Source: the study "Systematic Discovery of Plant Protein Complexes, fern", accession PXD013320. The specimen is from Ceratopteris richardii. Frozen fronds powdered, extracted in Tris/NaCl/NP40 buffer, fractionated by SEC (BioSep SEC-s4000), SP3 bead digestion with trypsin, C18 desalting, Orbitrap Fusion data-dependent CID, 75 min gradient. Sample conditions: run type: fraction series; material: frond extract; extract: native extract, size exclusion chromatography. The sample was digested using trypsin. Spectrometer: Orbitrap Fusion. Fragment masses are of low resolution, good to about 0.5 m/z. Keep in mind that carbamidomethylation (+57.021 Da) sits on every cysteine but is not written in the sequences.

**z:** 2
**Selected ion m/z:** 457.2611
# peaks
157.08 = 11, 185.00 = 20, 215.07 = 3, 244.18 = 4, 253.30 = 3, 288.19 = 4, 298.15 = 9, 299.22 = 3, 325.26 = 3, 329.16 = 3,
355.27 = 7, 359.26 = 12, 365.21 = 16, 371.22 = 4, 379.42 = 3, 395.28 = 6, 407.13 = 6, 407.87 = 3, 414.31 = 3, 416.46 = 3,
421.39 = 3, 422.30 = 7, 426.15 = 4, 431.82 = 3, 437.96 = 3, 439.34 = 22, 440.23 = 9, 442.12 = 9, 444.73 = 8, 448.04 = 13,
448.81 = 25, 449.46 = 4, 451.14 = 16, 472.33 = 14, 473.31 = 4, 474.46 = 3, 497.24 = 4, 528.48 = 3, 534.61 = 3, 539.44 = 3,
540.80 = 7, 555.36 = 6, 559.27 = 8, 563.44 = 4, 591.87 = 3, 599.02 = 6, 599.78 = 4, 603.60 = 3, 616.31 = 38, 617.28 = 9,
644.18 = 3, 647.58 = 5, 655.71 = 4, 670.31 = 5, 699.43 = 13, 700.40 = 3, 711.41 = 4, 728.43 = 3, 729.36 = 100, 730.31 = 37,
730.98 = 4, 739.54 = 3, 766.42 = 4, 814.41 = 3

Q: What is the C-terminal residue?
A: Lysine (K)

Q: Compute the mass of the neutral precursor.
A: 912.508 Da. Working: subtract the proton mass 1.00728 from the m/z, then multiply by 2.

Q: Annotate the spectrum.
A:
244.18: y(2)
559.27: y(4)
616.31: y(5)
729.36: y(6)
365.21: y(6)++
185.00: b(2)
298.15: b(3)
670.31: b(6)
711.41: y(6)-H2O
157.08: a(2)
448.04: precursor-H2O++
617.28: y(5) iso1
730.31: y(6) iso1

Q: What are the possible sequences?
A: AILGWEPK 0.99

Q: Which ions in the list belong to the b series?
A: b2, b3 and b6.

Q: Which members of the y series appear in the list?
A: y2, y4, y5 and y6.

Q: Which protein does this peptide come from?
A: UDP-glucuronate decarboxylase (KP509_16G012500, A0A8T2T2D1), residues 311 to 318.